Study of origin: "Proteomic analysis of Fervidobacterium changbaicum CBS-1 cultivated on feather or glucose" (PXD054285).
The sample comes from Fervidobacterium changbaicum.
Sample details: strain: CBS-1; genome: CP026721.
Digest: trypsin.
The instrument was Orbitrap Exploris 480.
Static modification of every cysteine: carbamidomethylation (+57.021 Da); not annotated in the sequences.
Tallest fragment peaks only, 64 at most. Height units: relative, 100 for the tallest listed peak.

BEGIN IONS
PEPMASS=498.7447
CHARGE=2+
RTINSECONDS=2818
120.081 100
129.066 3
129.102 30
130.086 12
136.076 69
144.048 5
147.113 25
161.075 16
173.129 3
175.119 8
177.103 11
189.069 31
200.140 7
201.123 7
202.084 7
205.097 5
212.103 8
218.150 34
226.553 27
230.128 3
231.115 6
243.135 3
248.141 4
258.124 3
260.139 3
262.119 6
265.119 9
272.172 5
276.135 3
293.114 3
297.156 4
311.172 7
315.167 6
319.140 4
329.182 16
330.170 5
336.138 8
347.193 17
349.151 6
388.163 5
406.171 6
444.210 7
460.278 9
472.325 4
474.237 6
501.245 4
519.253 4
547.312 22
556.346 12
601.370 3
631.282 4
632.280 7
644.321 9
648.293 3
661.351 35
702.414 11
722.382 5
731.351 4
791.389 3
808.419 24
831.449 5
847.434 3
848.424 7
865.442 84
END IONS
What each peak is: y1 +K at 147.113 | y2 +A at 218.150 | y3 +E at 347.193 | y4 +L at 460.278 | y5 +S at 547.312 | y6 +N at 661.351 | y7 +F at 808.419 | y8 +G at 865.442 | b2 +MG at 189.069 | b3 +F at 336.138 | y1-H2O at 129.102 | y1-NH3 at 130.086 | y2-H2O at 200.140 | y2-NH3 at 201.123 | y3-H2O at 329.182 | y3-NH3 at 330.170 | y6-NH3 at 644.321 | y7-NH3 at 791.389 | y8-H2O at 847.434 | a2 at 161.075 | internal GF-CO at 177.103 | internal NS at 202.084 | internal GF at 205.097 | internal LE at 243.135 | internal FN at 262.119 | internal NSL-H2O at 297.156 | internal NSL at 315.167 | internal GFN at 319.140 | internal FNS at 349.151 | internal GFNS at 406.171 | internal NSLE at 444.210 | immonium F at 120.081
Best match: MGFNSLEAK
Estimated probability: 99%
Other possibilities: -
Mods: none
Theoretical neutral mass: 995.4746 Da
Share of listed intensity explained: 69%
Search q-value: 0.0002
Protein's organism: Fervidobacterium changbaicum
Neutral mass: 995.475 Da
Stretches of unproven order: none